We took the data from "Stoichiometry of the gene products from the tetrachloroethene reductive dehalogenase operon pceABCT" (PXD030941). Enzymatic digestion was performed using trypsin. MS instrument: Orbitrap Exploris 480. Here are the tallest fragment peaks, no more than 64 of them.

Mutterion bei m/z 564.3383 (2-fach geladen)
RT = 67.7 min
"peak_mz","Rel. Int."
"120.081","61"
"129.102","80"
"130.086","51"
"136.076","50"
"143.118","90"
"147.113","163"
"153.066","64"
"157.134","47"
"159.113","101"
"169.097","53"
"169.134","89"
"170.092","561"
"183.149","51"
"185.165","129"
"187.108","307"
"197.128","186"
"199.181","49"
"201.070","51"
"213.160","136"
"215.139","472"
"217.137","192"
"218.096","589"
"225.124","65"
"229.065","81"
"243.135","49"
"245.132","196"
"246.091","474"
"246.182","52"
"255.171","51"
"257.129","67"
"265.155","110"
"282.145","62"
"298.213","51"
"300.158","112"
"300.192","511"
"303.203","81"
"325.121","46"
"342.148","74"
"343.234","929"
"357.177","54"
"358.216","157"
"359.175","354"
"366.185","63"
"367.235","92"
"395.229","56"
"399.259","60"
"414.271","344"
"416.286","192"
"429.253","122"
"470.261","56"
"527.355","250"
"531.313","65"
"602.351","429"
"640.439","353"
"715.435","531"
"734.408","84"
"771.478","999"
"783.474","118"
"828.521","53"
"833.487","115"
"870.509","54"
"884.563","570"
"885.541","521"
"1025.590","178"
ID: EIGLIADLGVK (confidence 99%)
Molecular formula: C51H90N12O16 | Calculated mass: 1126.6598 Da | Precursor mass error: +2.0 ppm | Matched intensity: 27% | Backbone bonds with an ion: 9 of 10 | Observed mass: 1126.662 Da | Order taken from the database: E1-I2
Interpreted peaks: 129.102: y1-H2O+; 130.086: y1-NH3+; 147.113: y1+; 215.139: a2+; 225.124: b2-H2O+; 243.135: b2+; 246.182: y2+; 282.145: b3-H2O+; 298.213: int(LIA); 300.158: b3+; 303.203: y3+; 357.177: int(ADLG); 358.216: y7++; 395.229: b4-H2O+; 399.259: y4-NH3+; 416.286: y4+; 531.313: y5+; 602.351: y6+; 715.435: y7+; 828.521: y8+; 885.541: y9+
Probably co-isolated: NMIMILAPVK, 2+, precursor 565.33. Ions: 246.091: b2+; 343.234: y3+; 359.175: b3+; 414.271: y4+; 527.355: y5+; 640.439: y6+; 771.478: y7+; 884.563: y8+